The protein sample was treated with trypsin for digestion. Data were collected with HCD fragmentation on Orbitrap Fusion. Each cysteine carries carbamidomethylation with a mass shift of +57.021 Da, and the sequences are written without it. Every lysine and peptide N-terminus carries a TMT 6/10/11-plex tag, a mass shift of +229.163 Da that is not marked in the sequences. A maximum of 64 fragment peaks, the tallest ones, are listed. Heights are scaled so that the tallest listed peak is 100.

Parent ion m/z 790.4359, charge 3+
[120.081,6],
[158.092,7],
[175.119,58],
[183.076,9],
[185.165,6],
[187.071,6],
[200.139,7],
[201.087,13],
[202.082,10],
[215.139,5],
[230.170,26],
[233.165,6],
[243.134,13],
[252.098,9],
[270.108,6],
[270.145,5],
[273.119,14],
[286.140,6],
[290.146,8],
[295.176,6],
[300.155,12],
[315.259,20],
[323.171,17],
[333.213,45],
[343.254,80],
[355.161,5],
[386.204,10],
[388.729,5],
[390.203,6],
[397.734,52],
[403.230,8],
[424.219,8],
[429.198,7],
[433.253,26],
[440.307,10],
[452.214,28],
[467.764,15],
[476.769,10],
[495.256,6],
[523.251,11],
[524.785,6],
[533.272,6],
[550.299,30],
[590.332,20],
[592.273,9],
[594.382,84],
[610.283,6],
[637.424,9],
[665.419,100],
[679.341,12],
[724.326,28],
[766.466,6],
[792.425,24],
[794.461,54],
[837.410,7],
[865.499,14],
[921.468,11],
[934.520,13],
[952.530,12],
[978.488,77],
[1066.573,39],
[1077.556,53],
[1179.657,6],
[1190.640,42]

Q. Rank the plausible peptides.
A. IPPGAEASNILVGELEFLDR
Certainty: 0.99
Close rivals: none close

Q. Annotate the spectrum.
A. 175.119 (y1) | 290.146 (y2) | 403.230 (y3) | 550.299 (y4) | 679.341 (y5) | 792.425 (y6) | 921.468 (y7) | 978.488 (y8) | 1077.556 (y9) | 1190.640 (y10) | 343.254 (b1) | 440.307 (b2) | 594.382 (b4) | 665.419 (b5) | 794.461 (b6) | 865.499 (b7) | 952.530 (b8) | 1066.573 (b9) | 1179.657 (b10) | 158.092 (y1-NH3) | 273.119 (y2-NH3) | 386.204 (y3-NH3) | 533.272 (y4-NH3) | 934.520 (b8-H2O) | 315.259 (a1) | 637.424 (a5) | 766.466 (a6) | 183.076 (int. AE-H2O) | 187.071 (int. GE) | 201.087 (int. AE) | 202.082 (int. SN) | 215.139 (int. EL-CO) | 243.134 (int. EL) | 286.140 (int. VGE) | 300.155 (int. GEL) | 323.171 (int. PPGA) | 355.161 (int. PGAE) | 390.203 (int. LEF) | 429.198 (int. GELE) | 452.214 (int. PPGAE) | 523.251 (int. PPGAEA) | 120.081 (imm. F) | 230.170 (whole tag)

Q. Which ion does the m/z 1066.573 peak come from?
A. The ion b9 accounts for m/z 1066.573: the first 9 residues (IPPGAEASN), charge 1+.

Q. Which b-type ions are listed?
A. b1, b2, b4, b5, b6, b7, b8, b9 and b10.

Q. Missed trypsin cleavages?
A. None present.

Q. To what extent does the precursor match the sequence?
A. Calc. m/z 790.4353, error +0.7 ppm.